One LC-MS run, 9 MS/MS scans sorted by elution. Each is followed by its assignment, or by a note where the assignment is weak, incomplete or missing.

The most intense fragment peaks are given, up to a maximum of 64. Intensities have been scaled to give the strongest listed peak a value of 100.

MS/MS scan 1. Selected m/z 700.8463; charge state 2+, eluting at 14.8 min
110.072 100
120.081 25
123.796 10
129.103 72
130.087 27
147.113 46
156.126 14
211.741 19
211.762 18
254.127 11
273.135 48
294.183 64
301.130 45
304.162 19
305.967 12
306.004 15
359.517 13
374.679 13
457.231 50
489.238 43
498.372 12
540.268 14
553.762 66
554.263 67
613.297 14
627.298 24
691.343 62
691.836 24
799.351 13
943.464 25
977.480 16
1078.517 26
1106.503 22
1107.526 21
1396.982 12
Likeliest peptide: HYRPHGTQEFK selected as M+1 - 0.99
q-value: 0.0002
Protein: Stage V sporulation protein D (Sporulation-specific penicillin-binding protein) (spoVD, Q182Z0)
Protein's organism: Clostridioides difficile
Observed mass: 1399.678 Da (M+1 peak)
Order not shown by the fragments: H1-Y2, P4-H5, G6-Q8
Annotated peaks:
- imm. H, 110.07
- imm. F, 120.08
- y1-18, 129.10
- y1-17, 130.09
- y1, 147.11
- a2, 273.14
- y2, 294.18
- b2, 301.13
- b3, 457.23
- b8^2+, 489.24
- b9^2+, 553.76
- b9^2+ 13C, 554.26
- b10^2+, 627.30
- b5, 691.34
- parent-17^2+, 691.84
- y8, 943.46
- b8, 977.48
- a9, 1078.52
- b9, 1106.50

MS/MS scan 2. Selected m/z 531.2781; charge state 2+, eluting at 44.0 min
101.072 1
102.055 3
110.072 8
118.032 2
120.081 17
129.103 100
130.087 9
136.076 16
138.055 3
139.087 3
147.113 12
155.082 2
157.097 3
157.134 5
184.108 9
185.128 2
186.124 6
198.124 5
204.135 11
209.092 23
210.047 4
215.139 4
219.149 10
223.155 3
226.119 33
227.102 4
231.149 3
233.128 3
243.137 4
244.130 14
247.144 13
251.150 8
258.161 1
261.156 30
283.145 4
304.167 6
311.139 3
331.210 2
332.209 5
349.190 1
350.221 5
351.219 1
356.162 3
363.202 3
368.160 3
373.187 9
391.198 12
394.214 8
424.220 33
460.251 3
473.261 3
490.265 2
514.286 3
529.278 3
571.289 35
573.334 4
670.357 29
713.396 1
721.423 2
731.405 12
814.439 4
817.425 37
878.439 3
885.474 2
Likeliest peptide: DKFVFYGGK selected as M+1 - 0.99
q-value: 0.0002
Protein: Cyclic-di-AMP phosphodiesterase (CD630_36590, Q181R1)
Protein's organism: Clostridioides difficile
Observed mass: 1060.542 Da (M+1 peak)
Order not shown by the fragments: none
Annotated peaks:
- imm. F, 120.08
- y1-18, 129.10
- y1-17, 130.09
- imm. Y, 136.08
- y1, 147.11
- y2-18, 186.12
- y2, 204.14
- int(FV-28), 219.15
- b2-18, 226.12
- b2-17, 227.10
- b2, 244.13
- int(FV), 247.14
- y3, 261.16
- int(FY-28), 283.15
- int(FY), 311.14
- a3, 363.20
- int(FYG), 368.16
- b3-18, 373.19
- b3, 391.20
- int(FVF), 394.21
- y4, 424.22
- y8^2+, 473.26
- b4, 490.27
- y5, 571.29
- y6, 670.36
- y7, 817.43

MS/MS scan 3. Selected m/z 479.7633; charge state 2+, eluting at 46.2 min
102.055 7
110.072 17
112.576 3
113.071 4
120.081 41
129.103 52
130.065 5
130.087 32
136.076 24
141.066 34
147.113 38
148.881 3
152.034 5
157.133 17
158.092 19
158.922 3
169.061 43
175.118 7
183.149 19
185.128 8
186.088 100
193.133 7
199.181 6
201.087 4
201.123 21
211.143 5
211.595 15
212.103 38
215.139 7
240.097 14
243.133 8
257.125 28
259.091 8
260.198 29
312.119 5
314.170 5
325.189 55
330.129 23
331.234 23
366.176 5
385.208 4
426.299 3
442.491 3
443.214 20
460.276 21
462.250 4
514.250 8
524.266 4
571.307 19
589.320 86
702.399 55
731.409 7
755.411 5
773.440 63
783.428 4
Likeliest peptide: ANALEEALK - 0.99
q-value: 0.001
Protein: Electron transfer flavoprotein small subunit (etfB1, Q188I4)
Protein's organism: Clostridioides difficile
Observed mass: 957.512 Da
Cleavage: one end was not made by the enzyme
Order not shown by the fragments: A1-N2
Annotated peaks:
- imm. E, 102.06
- y1-18, 129.10
- y1-17, 130.09
- y1, 147.11
- int(AL-28), 157.13
- a2, 158.09
- b2-17, 169.06
- int(AL), 185.13
- b2, 186.09
- int(EA), 201.09
- int(LE-28), 215.14
- b3-17, 240.10
- int(LE), 243.13
- b3, 257.13
- int(EE), 259.09
- y2, 260.20
- int(EEA-18), 312.12
- int(ALE), 314.17
- int(EEA), 330.13
- y3, 331.23
- int(ALEE), 443.21
- y4, 460.28
- y5-18, 571.31
- y5, 589.32
- y6, 702.40
- y7, 773.44

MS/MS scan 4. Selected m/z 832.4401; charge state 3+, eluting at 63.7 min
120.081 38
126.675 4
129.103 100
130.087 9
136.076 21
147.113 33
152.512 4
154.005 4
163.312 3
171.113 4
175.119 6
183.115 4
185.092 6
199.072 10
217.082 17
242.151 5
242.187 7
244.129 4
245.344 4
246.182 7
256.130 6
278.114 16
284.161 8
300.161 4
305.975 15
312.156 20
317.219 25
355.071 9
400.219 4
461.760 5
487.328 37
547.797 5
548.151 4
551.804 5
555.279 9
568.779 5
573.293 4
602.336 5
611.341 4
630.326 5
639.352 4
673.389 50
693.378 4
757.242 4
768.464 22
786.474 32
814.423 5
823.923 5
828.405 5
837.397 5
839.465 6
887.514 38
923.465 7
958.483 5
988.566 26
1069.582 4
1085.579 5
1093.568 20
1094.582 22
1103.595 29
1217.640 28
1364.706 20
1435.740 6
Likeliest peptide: ESIKN[Deamidated]GKVTTAFNDTTIADGIAVK selected as M+1 - 0.90
Protein: L-threonine dehydratase catabolic TdcB (tdcB, Q182J9)
Protein's organism: Clostridioides difficile
Observed mass: 2494.298 Da (M+1 peak)
Order not shown by the fragments: E1-S2, I3-N5, G6-T10, A18-D19, G20-I21
Annotated peaks:
- imm. F, 120.08
- y1-18, 129.10
- y1-17, 130.09
- y1, 147.11
- int(GI), 171.11
- b2-18, 199.07
- b2, 217.08
- int(GIA), 242.15
- int(IK), 242.19
- int(KN[Deamidated]), 244.13
- y2, 246.18
- b3-18, 312.16
- y3, 317.22
- int(N[Deamidated]GKV), 400.22
- y5, 487.33
- b5-18, 555.28
- b5, 573.29
- y7, 673.39
- y8-18, 768.46
- y8, 786.47
- b8-18, 839.47
- y9, 887.51
- y10, 988.57
- y11-18, 1085.58
- y11, 1103.60
- y12, 1217.64
- y13, 1364.71
- y14, 1435.74

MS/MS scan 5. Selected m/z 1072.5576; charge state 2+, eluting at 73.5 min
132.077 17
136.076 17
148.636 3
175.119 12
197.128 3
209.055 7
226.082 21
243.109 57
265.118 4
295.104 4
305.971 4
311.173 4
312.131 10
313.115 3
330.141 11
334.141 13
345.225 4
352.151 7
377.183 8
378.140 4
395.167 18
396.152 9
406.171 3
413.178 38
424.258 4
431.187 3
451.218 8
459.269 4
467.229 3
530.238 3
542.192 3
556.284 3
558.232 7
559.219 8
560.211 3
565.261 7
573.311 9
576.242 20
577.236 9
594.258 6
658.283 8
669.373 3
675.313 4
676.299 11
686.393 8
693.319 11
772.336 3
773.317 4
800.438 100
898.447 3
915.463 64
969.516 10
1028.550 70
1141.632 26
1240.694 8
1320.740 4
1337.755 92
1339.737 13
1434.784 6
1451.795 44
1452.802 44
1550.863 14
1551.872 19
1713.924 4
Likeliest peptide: NQSTYVNPVILN[Deamidated]NINNAVR - 0.98
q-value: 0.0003
Protein: DUF3298 domain-containing protein (CD630_35800, Q181I4)
Protein's organism: Clostridioides difficile
Observed mass: 2143.101 Da
Order not shown by the fragments: N1-Q2, A17-V18
Annotated peaks:
- imm. Y, 136.08
- y1, 175.12
- int(PV), 197.13
- b2-17, 226.08
- b2, 243.11
- int(TY), 265.12
- int(VNP), 311.17
- b3-18, 312.13
- b3-17, 313.12
- b3, 330.14
- int(STY-18), 334.14
- y3, 345.23
- int(STY), 352.15
- int(YVN), 377.18
- b4-18, 413.18
- int(NPVI), 424.26
- b4, 431.19
- int(STYV), 451.22
- y4, 459.27
- y5-17, 556.28
- y5, 573.31
- b5-18, 576.24
- b5, 594.26
- y12^2+, 669.37
- b6-18, 675.31
- b6-17, 676.30
- y6, 686.39
- b6, 693.32
- y7, 800.44
- y8-17, 898.45
- y8, 915.46
- y9, 1028.55
- y10, 1141.63
- y11, 1240.69
- y12-17, 1320.74
- y12, 1337.76
- y13, 1451.80
- y13 13C, 1452.80
- y14, 1550.86
- y14 13C, 1551.87
- y15, 1713.92

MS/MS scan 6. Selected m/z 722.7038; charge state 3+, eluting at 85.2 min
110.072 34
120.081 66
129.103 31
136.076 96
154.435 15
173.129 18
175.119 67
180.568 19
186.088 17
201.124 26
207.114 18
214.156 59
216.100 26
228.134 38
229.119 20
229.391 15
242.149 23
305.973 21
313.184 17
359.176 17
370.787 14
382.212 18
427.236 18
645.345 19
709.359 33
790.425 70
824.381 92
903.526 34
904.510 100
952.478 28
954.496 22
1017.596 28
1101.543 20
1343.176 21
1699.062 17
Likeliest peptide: [Carbamidomethyl]-ALQLHGGYGFIKDYEIER - 0.20 / ALQLH[Carbamidomethyl]GGYGFIKDYEIER - 0.15 / another sequence or form - 0.65
The peaks do not settle the modification site.
Observed mass: 2165.090 Da
Annotated peaks under the best match:
- imm. H, 110.07
- imm. F, 120.08
- imm. Y, 136.08
- y1, 175.12
- a2, 214.16
- b2, 242.15
- y5, 709.36
- y6, 824.38
- y7, 952.48
- b9, 954.50
- b10, 1101.54

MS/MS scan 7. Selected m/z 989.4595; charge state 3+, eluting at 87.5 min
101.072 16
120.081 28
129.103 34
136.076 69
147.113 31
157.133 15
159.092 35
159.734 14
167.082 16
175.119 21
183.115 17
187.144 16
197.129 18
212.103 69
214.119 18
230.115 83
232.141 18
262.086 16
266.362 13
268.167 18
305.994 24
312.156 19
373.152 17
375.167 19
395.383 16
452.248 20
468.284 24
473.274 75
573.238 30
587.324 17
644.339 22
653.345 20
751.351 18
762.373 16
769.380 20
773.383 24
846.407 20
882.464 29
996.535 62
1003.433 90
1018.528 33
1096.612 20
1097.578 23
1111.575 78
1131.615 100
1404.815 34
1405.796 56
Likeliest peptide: ITAIDDGTIPNYWGSMNIDDEGNPTQK selected as M+1 - 0.85 / another sequence or form - 0.15
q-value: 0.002
Protein: Regulatory protease, U62 family (CD630_28670, Q183V5)
Protein's organism: Clostridioides difficile
Observed mass: 2965.357 Da (M+1 peak)
Order not shown by the fragments: I1-N11, Y12-I18, P24-Q26
Annotated peaks:
- imm. Q, 101.07
- y1-18, 129.10
- imm. Y, 136.08
- y1, 147.11
- imm. W, 159.09
- a2, 187.14
- b2-18, 197.13
- b3-18, 268.17
- int(PNY), 375.17
- y4, 473.27
- y5, 587.32
- y6, 644.34
- b8-18, 769.38
- y7, 773.38
- b9-18, 882.46
- y9, 1003.43
- b11, 1111.58

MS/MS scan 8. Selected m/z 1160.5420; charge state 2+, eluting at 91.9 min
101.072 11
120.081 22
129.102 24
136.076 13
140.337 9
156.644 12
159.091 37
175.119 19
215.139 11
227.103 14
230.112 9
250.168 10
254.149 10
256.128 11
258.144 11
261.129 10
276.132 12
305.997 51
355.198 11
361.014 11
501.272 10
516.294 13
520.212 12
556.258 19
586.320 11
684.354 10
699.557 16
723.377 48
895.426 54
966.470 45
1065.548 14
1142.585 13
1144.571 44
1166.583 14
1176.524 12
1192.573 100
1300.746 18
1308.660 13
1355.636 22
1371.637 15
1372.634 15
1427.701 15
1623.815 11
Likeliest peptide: AGFEDIM[Oxidation]LAYPYMGEVNINR selected as M+1 - 0.75 / another sequence or form - 0.25
Observed mass: 2319.069 Da (M+1 peak)
Annotated peaks:
- a2, 101.07
- imm. F, 120.08
- imm. Y, 136.08
- y1, 175.12
- b3, 276.13
- y4, 516.29
- b5, 520.21
- y10, 1192.57
- y11, 1355.64

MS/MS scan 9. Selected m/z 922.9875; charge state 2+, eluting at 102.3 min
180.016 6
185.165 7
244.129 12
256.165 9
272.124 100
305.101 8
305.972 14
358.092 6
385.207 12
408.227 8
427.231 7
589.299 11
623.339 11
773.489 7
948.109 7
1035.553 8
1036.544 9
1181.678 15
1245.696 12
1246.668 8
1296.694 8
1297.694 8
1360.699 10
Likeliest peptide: DGVIVDPM[Oxidation]DLTALLLDK selected as M+1 - 0.90
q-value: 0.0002
Protein: phosphoribosylaminoimidazolesuccinocarboxamide synthase (CD630_04890, Q188T0)
Protein's organism: Clostridioides difficile
Observed mass: 1843.960 Da (M+1 peak)
Order not shown by the fragments: D1-V3, P7-K17
Annotated peaks:
- a3, 244.13
- b3, 272.12
- b4, 385.21
- y11^2+, 623.34
- y11-64, 1181.68
- y12-64, 1296.69
- y12-64 13C, 1297.69
- y12, 1360.70

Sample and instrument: The origin of the sample is Clostridioides difficile 630. The sample: strain: 630; material: spores; extract: total spore proteins, urea 8 M. The peptides result from digestion with trypsin. Fragmentation: HCD; instrument: Q Exactive HF.